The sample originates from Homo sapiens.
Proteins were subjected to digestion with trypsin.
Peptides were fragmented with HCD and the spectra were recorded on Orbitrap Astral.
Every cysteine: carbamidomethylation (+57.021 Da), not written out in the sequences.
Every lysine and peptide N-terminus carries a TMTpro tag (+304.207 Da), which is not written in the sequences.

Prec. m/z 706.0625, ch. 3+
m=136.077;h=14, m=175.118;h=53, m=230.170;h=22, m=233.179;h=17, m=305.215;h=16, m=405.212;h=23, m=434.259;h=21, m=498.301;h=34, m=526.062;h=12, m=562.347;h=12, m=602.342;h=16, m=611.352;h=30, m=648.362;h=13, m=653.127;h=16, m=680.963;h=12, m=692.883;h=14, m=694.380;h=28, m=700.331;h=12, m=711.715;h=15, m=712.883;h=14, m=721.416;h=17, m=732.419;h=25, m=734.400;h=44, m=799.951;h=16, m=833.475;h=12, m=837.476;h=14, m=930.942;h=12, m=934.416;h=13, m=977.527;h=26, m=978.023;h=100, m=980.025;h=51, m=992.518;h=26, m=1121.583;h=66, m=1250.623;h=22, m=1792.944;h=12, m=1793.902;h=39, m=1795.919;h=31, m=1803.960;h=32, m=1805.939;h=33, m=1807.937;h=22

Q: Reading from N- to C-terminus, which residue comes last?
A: R (arginine).

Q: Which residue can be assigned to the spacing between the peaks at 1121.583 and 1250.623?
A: With a residue mass of 129.043, glutamate (E) matches the gap of 129.040.

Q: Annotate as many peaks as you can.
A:
- imm(Y), 136.077
- y1, 175.118
- intact tag, 305.215
- y3, 405.212
- b1, 434.259
- b3²⁺, 498.301
- b5-H2O²⁺, 602.342
- b5²⁺, 611.352
- b6²⁺, 692.883
- y6, 732.419
- b7-H2O²⁺, 734.400
- b8²⁺, 799.951
- y9, 1121.583
- y10, 1250.623

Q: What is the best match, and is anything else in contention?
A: EKEPEYTLLTER [secure]

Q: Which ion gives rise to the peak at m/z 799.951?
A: The m/z 799.951 peak is b8²⁺, meaning the first 8 residues (EKEPEYTL), charge 2+.

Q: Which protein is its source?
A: Double-stranded RNA-binding protein Staufen homolog 1 (STAU1, O95793), residues 300 to 311.

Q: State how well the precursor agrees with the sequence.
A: The calculated m/z equals 706.0642; accordingly, the error equals -2.5 ppm.